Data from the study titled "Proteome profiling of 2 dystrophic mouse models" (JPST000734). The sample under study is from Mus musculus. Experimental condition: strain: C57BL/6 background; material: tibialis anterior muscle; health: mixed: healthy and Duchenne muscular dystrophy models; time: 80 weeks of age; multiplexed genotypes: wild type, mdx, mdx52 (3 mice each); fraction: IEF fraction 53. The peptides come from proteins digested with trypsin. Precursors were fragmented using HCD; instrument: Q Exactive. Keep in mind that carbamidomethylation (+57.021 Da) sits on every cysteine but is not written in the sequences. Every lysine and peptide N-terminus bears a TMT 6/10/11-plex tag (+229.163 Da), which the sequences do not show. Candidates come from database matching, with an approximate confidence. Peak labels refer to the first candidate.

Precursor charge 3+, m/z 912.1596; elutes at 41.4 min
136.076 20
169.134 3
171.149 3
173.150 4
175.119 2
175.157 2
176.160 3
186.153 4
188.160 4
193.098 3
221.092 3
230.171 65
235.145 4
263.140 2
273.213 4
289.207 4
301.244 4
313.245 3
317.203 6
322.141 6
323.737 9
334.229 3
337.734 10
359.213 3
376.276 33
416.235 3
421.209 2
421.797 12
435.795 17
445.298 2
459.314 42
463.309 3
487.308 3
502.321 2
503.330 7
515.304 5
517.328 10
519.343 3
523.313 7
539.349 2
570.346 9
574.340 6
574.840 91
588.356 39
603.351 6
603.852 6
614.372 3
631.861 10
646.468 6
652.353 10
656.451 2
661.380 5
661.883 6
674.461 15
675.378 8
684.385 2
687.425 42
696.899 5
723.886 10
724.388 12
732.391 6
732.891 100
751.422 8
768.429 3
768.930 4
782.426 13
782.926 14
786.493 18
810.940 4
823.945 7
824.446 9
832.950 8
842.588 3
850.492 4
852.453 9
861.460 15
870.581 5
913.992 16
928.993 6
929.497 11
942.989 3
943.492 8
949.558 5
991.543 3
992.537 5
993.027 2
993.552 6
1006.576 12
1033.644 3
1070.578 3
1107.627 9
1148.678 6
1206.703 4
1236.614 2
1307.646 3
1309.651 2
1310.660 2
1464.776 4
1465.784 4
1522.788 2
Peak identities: y1 +K 376.28, y2 +M[Oxidation] 523.31, y3 +E 652.35, y4 +V 751.42, y5 +V 850.49, y7 +GY 1070.58, b1 +S 317.20, b2 +K 674.46, b2++ 337.73, b4 +PV 870.58, b4++ 435.80, b5 +Y 1033.64, b5++ 517.33, b6 +D 1148.68, b6++ 574.84, b7++ +G 603.35, b8++ +G 631.86, b9++ +S 675.38, b10 +D 1464.78, b10++ 732.89, b11++ +V 782.43, b12++ +T 832.95, b13++ +G 861.46, b14++ +Y 942.99, y2-CH4SO 459.31, y3-CH4SO 588.36, y4-CH4SO 687.43, y5-CH4SO 786.49, y6-CH4SO 949.56, y7-CH4SO 1006.58, y8-CH4SO 1107.63, y12-CH4SO 1465.78, y13-CH4SO 1522.79, b2-H2O 656.45, b10-H2O++ 723.89, b12-H2O++ 823.95, b13-H2O++ 852.45, a1 289.21, a2 646.47, a4 842.59, internal GY-CO 193.10, internal GY 221.09, internal VY-CO 235.15, internal VY 263.14, internal TGY 322.14, internal VTGY 421.21, imm Y 136.08, whole tag 230.17, b7++ iso1 603.85, b10-H2O++ iso1 724.39, b11++ iso1 782.93, b12-H2O++ iso1 824.45
Candidate sequences:
1. SKPVYDGGSDVTGYVVEM[Oxidation]K, confident
Mods: oxidation on M18
Backbone bonds with an ion: 17 of 18
Source protein: Titin (Ttn, A2ASS6)
Protein's organism: Mus musculus
Precursor neutral mass: 2733.457 Da
Termini: one end was not made by the enzyme